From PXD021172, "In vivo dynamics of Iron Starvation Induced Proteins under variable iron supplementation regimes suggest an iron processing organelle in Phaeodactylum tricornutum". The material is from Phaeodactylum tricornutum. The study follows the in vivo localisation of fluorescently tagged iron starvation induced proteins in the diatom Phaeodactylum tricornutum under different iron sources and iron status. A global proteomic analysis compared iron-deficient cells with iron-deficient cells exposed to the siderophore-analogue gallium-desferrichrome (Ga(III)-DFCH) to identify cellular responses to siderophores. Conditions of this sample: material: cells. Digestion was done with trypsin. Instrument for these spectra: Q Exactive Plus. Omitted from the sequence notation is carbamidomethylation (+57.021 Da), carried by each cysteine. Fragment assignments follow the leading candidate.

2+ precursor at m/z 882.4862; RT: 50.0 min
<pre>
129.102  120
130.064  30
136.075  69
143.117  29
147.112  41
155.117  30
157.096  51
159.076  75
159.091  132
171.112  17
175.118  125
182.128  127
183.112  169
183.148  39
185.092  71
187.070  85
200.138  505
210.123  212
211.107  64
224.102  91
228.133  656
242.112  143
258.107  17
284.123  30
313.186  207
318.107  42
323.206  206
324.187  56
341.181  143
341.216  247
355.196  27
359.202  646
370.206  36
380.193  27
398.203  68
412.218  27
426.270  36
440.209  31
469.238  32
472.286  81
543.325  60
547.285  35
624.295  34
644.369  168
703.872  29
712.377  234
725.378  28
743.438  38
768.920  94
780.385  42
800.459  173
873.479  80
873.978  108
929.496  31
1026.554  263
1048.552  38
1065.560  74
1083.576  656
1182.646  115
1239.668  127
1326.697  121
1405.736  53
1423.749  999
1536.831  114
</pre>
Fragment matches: 175.118 -> y1 +R | 359.202 -> y3 +PS | 472.286 -> y4 +I | 543.325 -> y5 +A | 644.369 -> y6 +T | 743.438 -> y7 +V | 800.459 -> y8 +G | 929.496 -> y9 +E | 1026.554 -> y10 +P | 1083.576 -> y11 +G | 1182.646 -> y12 +V | 1239.668 -> y13 +G | 1326.697 -> y14 +S | 1423.749 -> y15 +P | 712.377 -> y15 2+ | 1536.831 -> y16 +L | 768.920 -> y16 2+ | 228.133 -> b2 +QV | 341.216 -> b3 +L | 1065.560 -> y11-H2O | 1405.736 -> y15-H2O | 210.123 -> b2-H2O | 211.107 -> b2-NH3 | 323.206 -> b3-H2O | 324.187 -> b3-NH3 | 200.138 -> a2 | 873.479 -> precursor-H2O 2+ | 129.102 -> internal-GV-CO | 157.096 -> internal-GV | 159.076 -> internal-EG-CO | 185.092 -> internal-PS | 187.070 -> internal-EG | 224.102 -> internal-PSG-H2O | 242.112 -> internal-PSG | 284.123 -> internal-GPE | 341.181 -> internal-PSGV | 355.196 -> internal-LPSG | 398.203 -> internal-PSGVG | 873.978 -> precursor-H2O 2+ iso1
Best candidate: QVLPSGVGPEGVTAIPSR, 99%
Modified residues: none
Error: +0.1 ppm
Intensity explained: 84%
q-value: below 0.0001
Measured neutral mass: 1762.958 Da